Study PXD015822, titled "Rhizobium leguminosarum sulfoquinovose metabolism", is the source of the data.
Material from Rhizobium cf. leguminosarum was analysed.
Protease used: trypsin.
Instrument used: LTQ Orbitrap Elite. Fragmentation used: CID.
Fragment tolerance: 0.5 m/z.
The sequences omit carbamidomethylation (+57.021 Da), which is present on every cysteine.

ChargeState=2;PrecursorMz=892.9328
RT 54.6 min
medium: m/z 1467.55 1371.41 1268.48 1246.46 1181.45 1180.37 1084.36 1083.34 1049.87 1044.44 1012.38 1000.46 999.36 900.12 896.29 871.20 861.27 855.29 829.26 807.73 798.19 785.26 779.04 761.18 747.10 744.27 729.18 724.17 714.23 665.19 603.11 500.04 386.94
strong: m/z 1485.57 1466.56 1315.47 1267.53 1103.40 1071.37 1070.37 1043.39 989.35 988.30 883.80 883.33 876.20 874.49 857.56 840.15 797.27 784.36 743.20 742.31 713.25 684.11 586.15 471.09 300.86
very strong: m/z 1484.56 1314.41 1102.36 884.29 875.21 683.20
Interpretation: LGMTDSHFVNPN[+0.9840]GLPGK
ID confidence: near certain
Mods: deamidation on N12
Explained intensity: 60%
Residues the ladder does not order: L1-G2, M3-D5, P15-K17
Fragment matches: 300.86 -> y3, 471.09 -> y5, 586.15 -> y6, 683.20 -> y7, 797.27 -> y8, 896.29 -> y9, 1043.39 -> y10, 1180.37 -> y11, 1267.53 -> y12, 807.73 -> y15++, 988.30 -> b9, 1102.36 -> b10, 1314.41 -> b12, 1371.41 -> b13, 1484.56 -> b14, 665.19 -> y7-H2O, 500.04 -> b5-H2O, 724.17 -> b7-H2O, 871.20 -> b8-H2O, 861.27 -> a8, 742.31 -> b7 or y14++, 1466.56 -> b14-H2O or y14-NH3, 883.80 -> parent-H2O++, 684.11 -> y7 isotope, 798.19 -> y8 isotope, 989.35 -> b9 isotope, 1044.44 -> y10 isotope, 1103.40 -> b10 isotope, 1181.45 -> y11 isotope, 1268.48 -> y12 isotope, 1315.47 -> b12 isotope, 1485.57 -> b14 isotope